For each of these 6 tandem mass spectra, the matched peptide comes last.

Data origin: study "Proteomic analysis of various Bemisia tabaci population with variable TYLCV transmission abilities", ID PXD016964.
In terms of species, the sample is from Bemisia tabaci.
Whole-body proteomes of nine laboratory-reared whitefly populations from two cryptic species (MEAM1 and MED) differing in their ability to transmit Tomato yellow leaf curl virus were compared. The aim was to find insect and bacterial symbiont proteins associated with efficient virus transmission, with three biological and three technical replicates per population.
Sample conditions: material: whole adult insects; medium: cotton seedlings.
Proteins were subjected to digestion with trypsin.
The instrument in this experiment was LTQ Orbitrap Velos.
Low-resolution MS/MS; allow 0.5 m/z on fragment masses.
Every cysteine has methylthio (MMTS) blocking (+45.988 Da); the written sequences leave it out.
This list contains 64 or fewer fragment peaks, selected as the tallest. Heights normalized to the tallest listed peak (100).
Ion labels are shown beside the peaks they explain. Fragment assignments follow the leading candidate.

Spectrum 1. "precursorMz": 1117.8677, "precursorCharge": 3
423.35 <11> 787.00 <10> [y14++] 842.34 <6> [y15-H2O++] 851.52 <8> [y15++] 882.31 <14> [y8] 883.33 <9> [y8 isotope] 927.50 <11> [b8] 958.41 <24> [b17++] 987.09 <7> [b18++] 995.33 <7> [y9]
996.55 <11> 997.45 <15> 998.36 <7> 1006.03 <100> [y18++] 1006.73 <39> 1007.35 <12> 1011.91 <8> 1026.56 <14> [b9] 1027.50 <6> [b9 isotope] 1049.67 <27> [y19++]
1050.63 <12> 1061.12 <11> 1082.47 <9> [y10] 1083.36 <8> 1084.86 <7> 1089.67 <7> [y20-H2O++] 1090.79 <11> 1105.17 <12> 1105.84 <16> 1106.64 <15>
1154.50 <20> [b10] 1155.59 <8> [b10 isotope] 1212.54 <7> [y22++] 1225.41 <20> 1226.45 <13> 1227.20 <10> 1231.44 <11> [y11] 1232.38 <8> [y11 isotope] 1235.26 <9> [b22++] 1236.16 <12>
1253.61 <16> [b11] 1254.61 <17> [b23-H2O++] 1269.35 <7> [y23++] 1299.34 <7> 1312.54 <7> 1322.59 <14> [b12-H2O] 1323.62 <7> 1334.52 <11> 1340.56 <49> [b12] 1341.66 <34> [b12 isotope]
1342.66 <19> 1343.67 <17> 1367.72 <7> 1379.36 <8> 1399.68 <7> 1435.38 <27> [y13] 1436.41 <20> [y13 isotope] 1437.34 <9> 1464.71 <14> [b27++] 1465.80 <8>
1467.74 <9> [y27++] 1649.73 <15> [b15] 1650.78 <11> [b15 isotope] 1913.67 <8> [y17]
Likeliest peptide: IFRPNVSIVQVSPPDEHGFCSLGTSVDCVR selected as M+1
Confidence: almost certain

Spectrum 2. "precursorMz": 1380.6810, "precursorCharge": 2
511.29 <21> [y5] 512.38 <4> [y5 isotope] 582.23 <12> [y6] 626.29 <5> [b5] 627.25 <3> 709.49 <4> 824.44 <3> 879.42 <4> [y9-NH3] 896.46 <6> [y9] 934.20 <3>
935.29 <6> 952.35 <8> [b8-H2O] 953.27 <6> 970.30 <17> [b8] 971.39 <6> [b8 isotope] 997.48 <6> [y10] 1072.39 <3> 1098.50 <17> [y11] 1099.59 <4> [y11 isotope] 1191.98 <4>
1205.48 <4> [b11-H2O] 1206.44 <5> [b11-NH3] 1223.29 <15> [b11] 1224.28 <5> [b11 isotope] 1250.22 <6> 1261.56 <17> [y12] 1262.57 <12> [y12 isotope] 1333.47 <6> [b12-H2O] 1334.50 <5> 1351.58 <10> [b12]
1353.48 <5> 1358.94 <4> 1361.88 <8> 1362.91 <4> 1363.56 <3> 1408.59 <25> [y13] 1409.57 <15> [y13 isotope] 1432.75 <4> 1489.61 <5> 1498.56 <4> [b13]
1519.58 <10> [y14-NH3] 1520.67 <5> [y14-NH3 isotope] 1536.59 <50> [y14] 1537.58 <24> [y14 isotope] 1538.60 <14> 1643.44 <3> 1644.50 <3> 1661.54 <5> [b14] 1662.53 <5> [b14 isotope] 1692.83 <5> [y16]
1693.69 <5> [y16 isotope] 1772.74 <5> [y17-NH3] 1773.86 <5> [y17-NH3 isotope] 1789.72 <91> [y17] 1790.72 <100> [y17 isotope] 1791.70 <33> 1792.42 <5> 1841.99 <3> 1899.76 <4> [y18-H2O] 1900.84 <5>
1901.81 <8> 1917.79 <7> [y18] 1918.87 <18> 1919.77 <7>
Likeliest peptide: YVDTFTDQPGVQFYTTNSLAPIPGK selected as M+1
Confidence: highly likely
Competing matches: YVDTFTDQPGVQFYTTN(deam)SLAPIPGK, less likely

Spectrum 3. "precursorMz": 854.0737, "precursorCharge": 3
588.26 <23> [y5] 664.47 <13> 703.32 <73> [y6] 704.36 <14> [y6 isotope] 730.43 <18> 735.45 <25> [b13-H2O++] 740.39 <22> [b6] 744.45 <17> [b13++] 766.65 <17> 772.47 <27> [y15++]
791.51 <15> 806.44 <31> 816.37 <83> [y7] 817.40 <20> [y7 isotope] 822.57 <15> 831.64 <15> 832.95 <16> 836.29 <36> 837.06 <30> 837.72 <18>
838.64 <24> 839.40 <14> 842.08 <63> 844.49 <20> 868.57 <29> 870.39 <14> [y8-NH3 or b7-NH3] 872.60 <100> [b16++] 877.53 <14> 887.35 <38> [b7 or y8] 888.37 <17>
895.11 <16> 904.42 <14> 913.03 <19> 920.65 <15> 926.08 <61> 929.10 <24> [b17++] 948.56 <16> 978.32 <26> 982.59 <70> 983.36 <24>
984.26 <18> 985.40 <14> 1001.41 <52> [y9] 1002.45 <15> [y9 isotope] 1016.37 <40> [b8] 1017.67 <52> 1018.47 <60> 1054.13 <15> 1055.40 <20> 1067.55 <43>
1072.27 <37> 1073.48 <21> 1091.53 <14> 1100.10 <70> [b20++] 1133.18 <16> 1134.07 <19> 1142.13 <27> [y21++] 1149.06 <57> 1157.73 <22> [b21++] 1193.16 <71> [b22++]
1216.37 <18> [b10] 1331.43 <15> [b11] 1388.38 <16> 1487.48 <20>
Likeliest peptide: IYNDSFFESLDGVANALDNIDAR selected as M+1
Confidence: almost certain

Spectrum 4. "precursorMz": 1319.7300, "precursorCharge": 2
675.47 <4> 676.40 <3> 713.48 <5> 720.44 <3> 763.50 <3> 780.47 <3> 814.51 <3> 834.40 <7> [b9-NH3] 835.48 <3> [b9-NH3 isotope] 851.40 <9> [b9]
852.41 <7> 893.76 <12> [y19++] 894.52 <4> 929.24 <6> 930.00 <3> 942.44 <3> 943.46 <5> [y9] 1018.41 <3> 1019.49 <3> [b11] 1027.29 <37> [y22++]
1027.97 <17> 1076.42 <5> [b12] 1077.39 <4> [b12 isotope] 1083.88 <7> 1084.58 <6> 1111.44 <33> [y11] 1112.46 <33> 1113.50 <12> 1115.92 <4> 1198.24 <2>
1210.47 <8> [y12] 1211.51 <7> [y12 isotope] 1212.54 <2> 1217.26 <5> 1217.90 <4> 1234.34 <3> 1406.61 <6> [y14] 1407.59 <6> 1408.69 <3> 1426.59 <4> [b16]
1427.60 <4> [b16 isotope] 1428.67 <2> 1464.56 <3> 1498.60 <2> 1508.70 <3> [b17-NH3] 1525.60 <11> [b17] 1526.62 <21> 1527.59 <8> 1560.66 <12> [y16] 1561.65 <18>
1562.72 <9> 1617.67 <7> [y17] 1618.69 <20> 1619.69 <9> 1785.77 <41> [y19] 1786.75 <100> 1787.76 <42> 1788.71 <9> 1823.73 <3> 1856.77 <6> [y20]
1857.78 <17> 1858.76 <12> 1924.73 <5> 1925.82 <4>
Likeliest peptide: VAANDLPVAPAGPGPVVPAETPEVVAAK selected as M+2
Confidence: highly likely

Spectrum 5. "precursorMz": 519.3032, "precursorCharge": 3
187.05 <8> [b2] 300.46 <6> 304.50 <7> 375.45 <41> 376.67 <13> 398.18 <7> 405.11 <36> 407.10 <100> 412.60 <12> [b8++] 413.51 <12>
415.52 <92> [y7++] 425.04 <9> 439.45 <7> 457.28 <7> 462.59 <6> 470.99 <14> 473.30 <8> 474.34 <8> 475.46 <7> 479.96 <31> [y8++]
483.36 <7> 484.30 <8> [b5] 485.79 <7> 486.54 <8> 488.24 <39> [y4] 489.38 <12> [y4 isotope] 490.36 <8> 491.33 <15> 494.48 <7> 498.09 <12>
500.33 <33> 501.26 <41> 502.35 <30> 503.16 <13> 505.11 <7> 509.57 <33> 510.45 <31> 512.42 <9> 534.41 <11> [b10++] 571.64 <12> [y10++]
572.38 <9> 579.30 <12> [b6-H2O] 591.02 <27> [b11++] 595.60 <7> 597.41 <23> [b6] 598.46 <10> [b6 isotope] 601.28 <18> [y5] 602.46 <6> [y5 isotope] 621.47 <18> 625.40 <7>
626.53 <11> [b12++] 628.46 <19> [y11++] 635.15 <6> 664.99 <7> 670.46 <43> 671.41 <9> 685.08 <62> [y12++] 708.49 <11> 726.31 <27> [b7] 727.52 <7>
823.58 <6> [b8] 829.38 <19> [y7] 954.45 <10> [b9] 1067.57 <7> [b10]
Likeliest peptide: SVLIALEPMLLAER selected as M+1
Confidence: almost certain

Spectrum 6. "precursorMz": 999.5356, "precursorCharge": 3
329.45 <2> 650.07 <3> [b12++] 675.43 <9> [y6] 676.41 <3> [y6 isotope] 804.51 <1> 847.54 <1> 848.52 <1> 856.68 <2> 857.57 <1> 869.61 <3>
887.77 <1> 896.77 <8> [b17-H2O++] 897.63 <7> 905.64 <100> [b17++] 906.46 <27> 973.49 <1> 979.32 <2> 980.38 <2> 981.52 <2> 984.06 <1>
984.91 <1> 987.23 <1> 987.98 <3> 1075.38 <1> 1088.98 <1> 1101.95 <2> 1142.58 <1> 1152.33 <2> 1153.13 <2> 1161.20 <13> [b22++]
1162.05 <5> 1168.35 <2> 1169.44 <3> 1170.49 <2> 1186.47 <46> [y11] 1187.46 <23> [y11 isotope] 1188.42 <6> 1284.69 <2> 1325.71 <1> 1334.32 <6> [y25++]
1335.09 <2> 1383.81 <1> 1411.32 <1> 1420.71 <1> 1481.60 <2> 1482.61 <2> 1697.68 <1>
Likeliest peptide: RGDVLSAWSGIRPLVSDPNKGDTQSIAR selected as M+1
Confidence: highly likely